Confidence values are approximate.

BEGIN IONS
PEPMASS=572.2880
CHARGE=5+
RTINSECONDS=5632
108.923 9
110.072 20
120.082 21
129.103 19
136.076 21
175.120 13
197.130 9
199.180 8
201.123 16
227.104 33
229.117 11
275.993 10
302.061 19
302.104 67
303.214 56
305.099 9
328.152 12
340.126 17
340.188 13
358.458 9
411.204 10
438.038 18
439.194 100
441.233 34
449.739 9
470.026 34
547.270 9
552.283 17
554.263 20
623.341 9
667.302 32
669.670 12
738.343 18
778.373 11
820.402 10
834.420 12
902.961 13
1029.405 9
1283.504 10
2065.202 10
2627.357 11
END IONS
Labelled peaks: y1 +R at 175.120, y2 +K at 303.214, y6 at 820.402, y14^2 at 834.420, y15^2 +H at 902.961, y17^3 +TT at 669.670, b3 +HSD at 340.126, b4 +V at 439.194, b5 +L at 552.283, b6 +D at 667.302, b7 +A at 738.343, int(LD-CO) at 201.123, int(LD) at 229.117, imm H at 110.072, imm Y at 136.076
Call: HSDVLDAITTHLGIGSYKEWSEDKR, good
Chemical formula: C125H193N35O42; Error: -0.2 ppm; Explained intensity: 46%; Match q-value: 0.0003; Measured neutral mass: 2856.404 Da

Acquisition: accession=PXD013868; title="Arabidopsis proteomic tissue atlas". Species of origin: Arabidopsis thaliana. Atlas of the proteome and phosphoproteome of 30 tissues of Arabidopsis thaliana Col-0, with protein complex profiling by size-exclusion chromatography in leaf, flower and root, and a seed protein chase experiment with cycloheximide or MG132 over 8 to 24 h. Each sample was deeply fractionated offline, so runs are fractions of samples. Experimental condition: strain: Columbia-0; genotype: wild type. The protease here was trypsin. Instrument used: Q Exactive HF. Fragmentation used: HCD.